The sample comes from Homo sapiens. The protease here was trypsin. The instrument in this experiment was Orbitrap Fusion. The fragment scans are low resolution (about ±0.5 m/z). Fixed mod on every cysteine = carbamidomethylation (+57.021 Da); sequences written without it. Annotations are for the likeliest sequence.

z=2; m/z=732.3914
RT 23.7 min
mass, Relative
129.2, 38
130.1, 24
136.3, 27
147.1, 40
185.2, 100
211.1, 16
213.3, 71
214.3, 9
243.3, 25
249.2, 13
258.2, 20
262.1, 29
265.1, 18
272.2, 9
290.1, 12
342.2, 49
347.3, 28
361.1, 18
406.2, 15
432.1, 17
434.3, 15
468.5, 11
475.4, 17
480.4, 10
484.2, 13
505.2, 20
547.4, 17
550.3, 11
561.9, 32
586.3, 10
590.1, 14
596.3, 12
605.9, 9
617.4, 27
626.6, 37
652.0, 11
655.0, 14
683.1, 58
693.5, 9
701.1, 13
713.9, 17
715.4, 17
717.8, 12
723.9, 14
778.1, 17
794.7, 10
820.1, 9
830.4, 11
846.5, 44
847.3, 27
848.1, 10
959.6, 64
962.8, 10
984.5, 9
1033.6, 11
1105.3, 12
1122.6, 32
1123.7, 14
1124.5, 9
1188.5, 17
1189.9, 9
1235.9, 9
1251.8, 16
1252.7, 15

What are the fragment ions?
147.1 [y1+], 347.3 [y3+], 475.4 [y4+], 846.5 [y7+], 959.6 [y8+], 480.4 [y8++], 1122.6 [y9+], 561.9 [y9++], 1251.8 [y10+], 626.6 [y10++], 683.1 [y11++], 213.3 [b2+], 342.2 [b3+], 505.2 [b4+], 1188.5 [b10+], 129.2 [y1-H2O+], 258.2 [y2-H2O+], 586.3 [y5-H2O+], 185.2 [a2+], 715.4 [b6-NH3+ or y6-NH3+], 1123.7 [y9+ 13C], 1252.7 [y10+ 13C]

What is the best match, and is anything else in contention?
VLEYLNQEKAEK - very strong

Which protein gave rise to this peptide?
Secretogranin-2 (SCG2, P13521), residues 593 to 604.

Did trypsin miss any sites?
1 altogether: after K9.